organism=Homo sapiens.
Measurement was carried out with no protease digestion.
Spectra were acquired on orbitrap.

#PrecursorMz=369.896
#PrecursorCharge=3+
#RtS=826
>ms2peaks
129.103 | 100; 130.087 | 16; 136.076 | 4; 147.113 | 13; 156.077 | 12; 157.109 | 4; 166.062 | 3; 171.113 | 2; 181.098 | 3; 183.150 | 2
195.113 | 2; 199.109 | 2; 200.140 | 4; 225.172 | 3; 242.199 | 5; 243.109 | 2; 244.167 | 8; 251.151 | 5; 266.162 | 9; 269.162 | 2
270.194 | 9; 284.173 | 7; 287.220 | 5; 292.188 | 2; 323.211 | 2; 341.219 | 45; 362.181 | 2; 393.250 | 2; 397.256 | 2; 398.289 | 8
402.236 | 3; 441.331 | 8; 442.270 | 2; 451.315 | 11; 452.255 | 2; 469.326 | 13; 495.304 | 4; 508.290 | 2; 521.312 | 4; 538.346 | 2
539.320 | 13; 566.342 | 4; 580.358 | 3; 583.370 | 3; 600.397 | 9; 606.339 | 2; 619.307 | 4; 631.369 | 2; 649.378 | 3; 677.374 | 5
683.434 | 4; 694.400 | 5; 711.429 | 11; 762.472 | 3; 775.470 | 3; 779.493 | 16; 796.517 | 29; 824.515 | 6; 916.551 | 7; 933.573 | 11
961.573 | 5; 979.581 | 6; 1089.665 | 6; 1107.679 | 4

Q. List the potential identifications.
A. RIKANQIHK
Match probability: 99%
Could also be: none

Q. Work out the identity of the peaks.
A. y1 at 147.11; y2 at 284.17; y3 at 397.26; b2 at 270.19; b3 at 398.29; b4 at 469.33; b5 at 583.37; b5(2+) at 292.19; b6 at 711.43; b7 at 824.52; b8 at 961.57; y1-18 at 129.10; y1-17 at 130.09; y2-18 at 266.16; y4-17 at 508.29; b4-18 at 451.32; b5-17 at 566.34; b6-17 at 694.40; a2 at 242.20; a4 at 441.33; a6 at 683.43; a7 at 796.52; a8 at 933.57; parent at 1107.68

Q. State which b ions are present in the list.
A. b2, b3, b4, b5, b6, b7 and b8.